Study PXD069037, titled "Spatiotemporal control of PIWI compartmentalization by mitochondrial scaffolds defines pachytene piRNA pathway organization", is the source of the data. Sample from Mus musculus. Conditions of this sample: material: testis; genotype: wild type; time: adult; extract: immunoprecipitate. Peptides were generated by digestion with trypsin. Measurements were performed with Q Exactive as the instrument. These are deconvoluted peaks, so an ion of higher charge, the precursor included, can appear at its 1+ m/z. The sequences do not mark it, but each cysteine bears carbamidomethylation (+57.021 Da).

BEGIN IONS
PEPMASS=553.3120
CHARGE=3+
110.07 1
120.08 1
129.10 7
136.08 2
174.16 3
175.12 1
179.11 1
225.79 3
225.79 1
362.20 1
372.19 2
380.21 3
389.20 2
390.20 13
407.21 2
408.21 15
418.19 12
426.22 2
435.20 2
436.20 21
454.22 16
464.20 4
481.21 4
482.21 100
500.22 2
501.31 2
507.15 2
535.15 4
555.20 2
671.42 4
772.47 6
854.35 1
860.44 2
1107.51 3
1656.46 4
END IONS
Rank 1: QATKDAGTITGLNVLR [90%]
PTMs: none | Elemental formula: C70H124N22O24 | Error: -1.0 ppm | Matched intensity: 5% | Backbone bonds with an ion: 4 of 15 | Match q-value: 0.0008 | Neutral mass: 1656.914 Da
Fragment annotation: y1 = 175.12, y4 = 501.31, y6 = 671.42, y7 = 772.47